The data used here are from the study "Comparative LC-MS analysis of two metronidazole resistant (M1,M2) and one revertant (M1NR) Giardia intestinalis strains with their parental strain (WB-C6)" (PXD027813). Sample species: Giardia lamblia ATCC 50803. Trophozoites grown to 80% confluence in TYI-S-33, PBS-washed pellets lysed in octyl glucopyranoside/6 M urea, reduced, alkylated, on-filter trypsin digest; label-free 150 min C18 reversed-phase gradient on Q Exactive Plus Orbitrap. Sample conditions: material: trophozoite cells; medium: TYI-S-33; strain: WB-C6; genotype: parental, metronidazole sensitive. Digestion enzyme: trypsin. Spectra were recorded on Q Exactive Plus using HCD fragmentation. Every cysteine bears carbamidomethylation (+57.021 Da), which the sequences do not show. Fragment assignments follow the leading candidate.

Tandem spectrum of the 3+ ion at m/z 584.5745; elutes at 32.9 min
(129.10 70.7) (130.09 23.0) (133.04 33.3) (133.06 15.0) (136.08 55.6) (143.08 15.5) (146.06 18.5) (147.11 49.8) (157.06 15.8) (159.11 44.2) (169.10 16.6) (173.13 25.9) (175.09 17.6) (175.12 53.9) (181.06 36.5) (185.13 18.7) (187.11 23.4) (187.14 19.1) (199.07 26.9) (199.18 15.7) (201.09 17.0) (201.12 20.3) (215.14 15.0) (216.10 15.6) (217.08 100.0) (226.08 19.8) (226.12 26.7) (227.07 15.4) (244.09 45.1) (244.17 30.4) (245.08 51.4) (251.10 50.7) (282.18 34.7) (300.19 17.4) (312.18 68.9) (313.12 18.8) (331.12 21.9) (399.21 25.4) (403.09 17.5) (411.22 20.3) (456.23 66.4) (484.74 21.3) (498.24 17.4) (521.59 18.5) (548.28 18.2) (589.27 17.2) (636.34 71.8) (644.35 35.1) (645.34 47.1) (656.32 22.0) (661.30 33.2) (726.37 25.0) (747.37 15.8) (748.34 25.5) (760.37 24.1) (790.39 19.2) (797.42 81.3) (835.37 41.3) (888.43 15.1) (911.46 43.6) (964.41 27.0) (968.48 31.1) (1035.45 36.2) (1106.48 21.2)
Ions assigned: {"175.12": "y1 +R", "312.18": "y2 +H", "498.24": "y4 +AD", "748.34": "y6 +SY", "835.37": "y7 +S", "964.41": "y8 +E", "1035.45": "y9 +A", "1106.48": "y10 +A", "589.27": "y11++ +A", "245.08": "b2 +DE", "227.07": "b2-H2O", "217.08": "a2", "313.12": "int SDQ-H2O", "331.12": "int SDQ", "136.08": "imm Y"}
Ranked matches:
  DESDQAAAESSYADHR | confident
Modified residues: none | Calculated mass: 1750.7030 Da | Intensity explained: 29% | Bonds covered: 10 of 15 | Protein's organism: Giardia intestinalis | Observed mass: 1750.702 Da | Stretches of unproven order: D1-E2, S3-Q5, S11-Y12, A13-D14